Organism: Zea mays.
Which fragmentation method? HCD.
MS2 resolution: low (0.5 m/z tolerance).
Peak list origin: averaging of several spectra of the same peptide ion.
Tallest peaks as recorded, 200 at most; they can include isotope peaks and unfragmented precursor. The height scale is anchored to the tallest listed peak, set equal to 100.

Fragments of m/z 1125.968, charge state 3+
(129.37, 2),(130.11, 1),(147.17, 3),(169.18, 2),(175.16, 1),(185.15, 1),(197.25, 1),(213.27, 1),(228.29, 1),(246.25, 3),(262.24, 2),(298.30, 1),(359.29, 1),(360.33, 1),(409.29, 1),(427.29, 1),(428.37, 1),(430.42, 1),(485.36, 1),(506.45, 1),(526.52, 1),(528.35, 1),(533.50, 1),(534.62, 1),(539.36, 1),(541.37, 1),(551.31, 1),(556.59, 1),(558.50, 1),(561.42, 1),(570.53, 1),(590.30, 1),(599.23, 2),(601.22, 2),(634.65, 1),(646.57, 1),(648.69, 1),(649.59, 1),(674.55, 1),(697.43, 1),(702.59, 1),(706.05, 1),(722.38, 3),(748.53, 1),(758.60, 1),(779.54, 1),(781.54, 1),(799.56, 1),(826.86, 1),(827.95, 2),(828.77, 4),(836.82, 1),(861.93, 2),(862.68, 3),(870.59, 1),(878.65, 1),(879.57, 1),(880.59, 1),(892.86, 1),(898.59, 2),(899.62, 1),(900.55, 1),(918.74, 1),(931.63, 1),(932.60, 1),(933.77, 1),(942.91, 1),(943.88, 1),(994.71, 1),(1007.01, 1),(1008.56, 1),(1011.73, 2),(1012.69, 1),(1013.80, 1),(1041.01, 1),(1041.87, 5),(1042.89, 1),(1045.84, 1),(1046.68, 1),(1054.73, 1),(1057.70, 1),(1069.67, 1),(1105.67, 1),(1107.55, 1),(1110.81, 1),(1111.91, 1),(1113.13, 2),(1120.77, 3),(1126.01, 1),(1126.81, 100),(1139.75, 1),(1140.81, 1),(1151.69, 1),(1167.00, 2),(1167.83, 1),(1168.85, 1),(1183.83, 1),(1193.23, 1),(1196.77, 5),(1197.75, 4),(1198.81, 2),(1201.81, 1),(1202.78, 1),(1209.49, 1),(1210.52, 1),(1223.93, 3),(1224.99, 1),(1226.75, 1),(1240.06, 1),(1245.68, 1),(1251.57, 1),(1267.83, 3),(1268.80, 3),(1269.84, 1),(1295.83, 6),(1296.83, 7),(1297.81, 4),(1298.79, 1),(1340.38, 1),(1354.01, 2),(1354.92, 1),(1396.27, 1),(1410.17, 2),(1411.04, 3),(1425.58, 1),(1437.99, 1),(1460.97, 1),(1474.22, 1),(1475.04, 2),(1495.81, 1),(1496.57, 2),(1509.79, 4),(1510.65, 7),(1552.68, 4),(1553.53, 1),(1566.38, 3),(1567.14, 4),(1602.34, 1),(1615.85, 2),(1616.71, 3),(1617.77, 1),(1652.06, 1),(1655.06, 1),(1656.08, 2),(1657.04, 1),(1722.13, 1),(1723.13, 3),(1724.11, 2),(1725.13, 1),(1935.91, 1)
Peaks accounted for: 147.17 (y1 +K), 246.25 (y2 +V), 359.29 (y3 +I), 430.42 (y4 +A), 558.50 (y5 +Q), 931.63 (y8 +PYL), 1655.06 (y14), 827.95 (y14^2+), 892.86 (y15^2+ +E), 1240.06 (y23^2+), 528.35 (b4), 799.56 (b7 +LAS), 898.59 (b8 +V), 1011.73 (b9 +L), 506.45 (b9^2+), 1139.75 (b11 +GA), 570.53 (b11^2+), 1196.77 (b12 +G), 599.23 (b12^2+), 1295.83 (b13 +V), 648.69 (b13^2+), 1722.13 (b17), 861.93 (b17^2+), 1167.00 (b22^2+), 1410.17 (b26^2+), 1509.79 (b28^2+ +QA), 1615.85 (b30^2+ +IV), 130.11 (y1-NH3), 541.37 (y5-NH3), 781.54 (b7-H2O), 899.62 (b8 M+1), 1012.69 (b9 M+1), 1197.75 (b12 M+1), 1656.08 (y14 M+1)
Putative peptide: LREELASVLGAGVPVTEPDLERLPYLQAIVK
Reliability: 0.99
Modified residues: none; Chemical formula: C153H255N39O46; Calculated mass: 3374.8813 Da; Explained intensity: 19%; Bond coverage: 16 of 30; Stretches of unproven order: L1-E4, L5-S7, G10-A11, P14-T16, P18-R22, P24-L26